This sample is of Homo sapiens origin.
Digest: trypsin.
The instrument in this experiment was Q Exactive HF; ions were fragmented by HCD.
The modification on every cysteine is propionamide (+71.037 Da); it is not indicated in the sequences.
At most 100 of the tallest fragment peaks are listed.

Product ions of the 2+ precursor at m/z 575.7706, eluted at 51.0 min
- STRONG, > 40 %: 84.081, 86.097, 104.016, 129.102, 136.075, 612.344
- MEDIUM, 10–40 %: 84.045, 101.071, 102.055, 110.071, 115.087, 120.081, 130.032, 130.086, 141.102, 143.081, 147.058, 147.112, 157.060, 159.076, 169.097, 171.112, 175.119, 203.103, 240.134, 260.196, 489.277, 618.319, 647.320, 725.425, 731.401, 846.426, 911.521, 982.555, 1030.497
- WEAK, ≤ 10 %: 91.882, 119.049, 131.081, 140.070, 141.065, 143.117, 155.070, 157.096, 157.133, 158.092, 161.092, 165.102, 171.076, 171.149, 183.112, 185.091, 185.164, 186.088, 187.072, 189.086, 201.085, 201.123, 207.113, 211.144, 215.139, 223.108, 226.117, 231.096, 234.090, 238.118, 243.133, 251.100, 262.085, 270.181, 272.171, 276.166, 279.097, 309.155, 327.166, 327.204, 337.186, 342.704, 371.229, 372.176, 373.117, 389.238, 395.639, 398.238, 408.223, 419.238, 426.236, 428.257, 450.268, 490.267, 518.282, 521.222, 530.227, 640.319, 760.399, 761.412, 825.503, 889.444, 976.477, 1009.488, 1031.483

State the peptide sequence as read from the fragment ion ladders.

In neutral form, the 2+ precursor at m/z 575.7706 has a mass of 1149.527 Da.

Stepping through the y ions from the C-terminus, beginning from water plus a proton (19.018):
y1 147.112: +128.094 = K
y2 260.196: +113.084 = L/I
y3 389.238: +129.042 = E
y4 518.282: +129.044 = E
y5 647.320: +129.038 = E
y6 760.399: +113.079 = L/I
y7 889.444: +129.045 = E
y8 976.477: +87.033 = S
MH+ exceeds the last y ion by 174.06, corresponding to C(+71.04)

The matching sequence is CSELEEELK, which has a calculated mass of 1149.522 Da. Telling L from I takes more than these masses.

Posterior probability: 0.99
Fragment ions: 84.05: imm(E-H2O); 84.08: imm(K-NH3); 86.10: imm(L/I); 102.06: imm(E); 129.10: y1-H2O; 130.09: y1-NH3; 147.06: a1; 147.11: y1; 234.09: a2; 260.20: y2; 262.09: b2; 371.23: y3-H2O; 373.12: b3-H2O; 389.24: y3; 518.28: y4; 647.32: y5; 760.40: y6; 889.44: y7; 976.48: y8
Further peaks fit a co-eluting peptide: APASVLPAATPR, 2+, precursor 575.83. Ions: 169.10: b2; 175.12: y1; 240.13: b3; 272.17: y2; 327.17: b4; 426.24: b5; 612.34: y6; 725.43: y7; 911.52: y9